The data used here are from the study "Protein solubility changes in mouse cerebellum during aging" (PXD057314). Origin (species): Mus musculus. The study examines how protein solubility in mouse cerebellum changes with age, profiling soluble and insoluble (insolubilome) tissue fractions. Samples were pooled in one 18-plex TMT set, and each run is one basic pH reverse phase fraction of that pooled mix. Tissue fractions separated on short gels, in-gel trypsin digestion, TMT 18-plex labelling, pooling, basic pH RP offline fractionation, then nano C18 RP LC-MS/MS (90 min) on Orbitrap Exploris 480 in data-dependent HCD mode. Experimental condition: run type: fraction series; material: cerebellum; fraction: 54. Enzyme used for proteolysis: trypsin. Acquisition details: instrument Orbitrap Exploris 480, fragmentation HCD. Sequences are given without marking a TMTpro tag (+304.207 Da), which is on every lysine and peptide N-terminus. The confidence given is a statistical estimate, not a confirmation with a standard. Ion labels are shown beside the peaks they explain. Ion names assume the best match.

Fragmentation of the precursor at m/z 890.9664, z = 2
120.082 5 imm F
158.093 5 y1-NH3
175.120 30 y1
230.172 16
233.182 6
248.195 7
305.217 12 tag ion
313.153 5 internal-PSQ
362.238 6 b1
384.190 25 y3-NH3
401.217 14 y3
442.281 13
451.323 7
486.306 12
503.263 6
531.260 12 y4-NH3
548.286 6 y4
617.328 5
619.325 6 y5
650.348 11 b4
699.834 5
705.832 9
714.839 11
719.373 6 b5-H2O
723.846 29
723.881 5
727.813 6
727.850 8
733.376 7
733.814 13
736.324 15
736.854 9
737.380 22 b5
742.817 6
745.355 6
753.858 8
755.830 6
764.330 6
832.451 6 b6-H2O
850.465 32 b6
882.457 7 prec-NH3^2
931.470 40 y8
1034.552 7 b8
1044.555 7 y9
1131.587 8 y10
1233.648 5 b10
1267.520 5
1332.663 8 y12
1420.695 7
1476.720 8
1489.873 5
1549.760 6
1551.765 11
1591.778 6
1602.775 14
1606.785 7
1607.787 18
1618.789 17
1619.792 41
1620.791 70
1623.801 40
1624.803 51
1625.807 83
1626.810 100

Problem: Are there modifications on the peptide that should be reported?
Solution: No reportable modification.

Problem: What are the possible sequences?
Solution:
1) GSSNSLPSQAFPER [0.99]

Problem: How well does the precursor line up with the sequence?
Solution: +6.0 ppm, based on a calculated m/z of 890.9611.

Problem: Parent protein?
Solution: Dynamin-binding protein (Dnmbp, Q6TXD4), residues 590 to 603.